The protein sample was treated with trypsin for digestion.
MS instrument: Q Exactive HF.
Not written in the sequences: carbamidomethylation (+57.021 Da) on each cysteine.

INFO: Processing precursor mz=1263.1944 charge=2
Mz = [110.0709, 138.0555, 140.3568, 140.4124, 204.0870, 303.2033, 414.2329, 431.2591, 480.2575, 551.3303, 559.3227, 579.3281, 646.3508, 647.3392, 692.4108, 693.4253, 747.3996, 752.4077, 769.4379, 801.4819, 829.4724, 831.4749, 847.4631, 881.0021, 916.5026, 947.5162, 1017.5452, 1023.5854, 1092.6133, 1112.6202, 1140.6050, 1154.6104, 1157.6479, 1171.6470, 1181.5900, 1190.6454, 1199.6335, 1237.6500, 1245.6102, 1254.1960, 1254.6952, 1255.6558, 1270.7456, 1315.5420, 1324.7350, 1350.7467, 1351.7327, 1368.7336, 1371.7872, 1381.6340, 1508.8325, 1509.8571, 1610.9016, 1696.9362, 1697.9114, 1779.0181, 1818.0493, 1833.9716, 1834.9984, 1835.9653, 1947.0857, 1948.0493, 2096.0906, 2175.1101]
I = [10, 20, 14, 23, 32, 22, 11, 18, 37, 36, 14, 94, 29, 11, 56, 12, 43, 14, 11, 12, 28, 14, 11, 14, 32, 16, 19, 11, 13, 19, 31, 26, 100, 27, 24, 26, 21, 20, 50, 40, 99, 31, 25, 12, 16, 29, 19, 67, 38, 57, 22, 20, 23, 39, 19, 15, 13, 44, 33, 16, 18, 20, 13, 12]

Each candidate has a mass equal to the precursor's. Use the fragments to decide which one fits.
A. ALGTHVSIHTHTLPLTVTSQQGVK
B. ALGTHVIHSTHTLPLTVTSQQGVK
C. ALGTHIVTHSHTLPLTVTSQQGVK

Answer: B

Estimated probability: 99%
Peaks accounted for: [(303.2033, "y(3)+"), (431.2591, "y(4)+"), (559.3227, "y(5)+"), (646.3508, "y(6)+"), (747.3996, "y(7)+"), (947.5162, "y(9)+"), (1157.6479, "y(11)+"), (1270.7456, "y(12)+"), (1371.7872, "y(13)+"), (1508.8325, "y(14)+"), (1696.9362, "y(16)+"), (1833.9716, "y(17)+"), (1947.0857, "y(18)+"), (1023.5854, "y(19)++"), (480.2575, "b(5)+"), (579.3281, "b(6)+"), (692.4108, "b(7)+"), (829.4724, "b(8)+"), (916.5026, "b(9)+"), (1017.5452, "b(10)+"), (1154.6104, "b(11)+"), (1255.6558, "b(12)+"), (1368.7336, "b(13)+"), (1779.0181, "b(17)+"), (1140.6050, "b(22)++"), (414.2329, "y(4)-NH3+"), (1237.6500, "b(12)-H2O+"), (1350.7467, "b(13)-H2O+"), (831.4749, "b(16)-H2O++"), (881.0021, "b(17)-H2O++"), (551.3303, "a(6)+"), (1254.1960, "prec-H2O++"), (1254.6952, "prec-NH3++"), (110.0709, "immonium H")]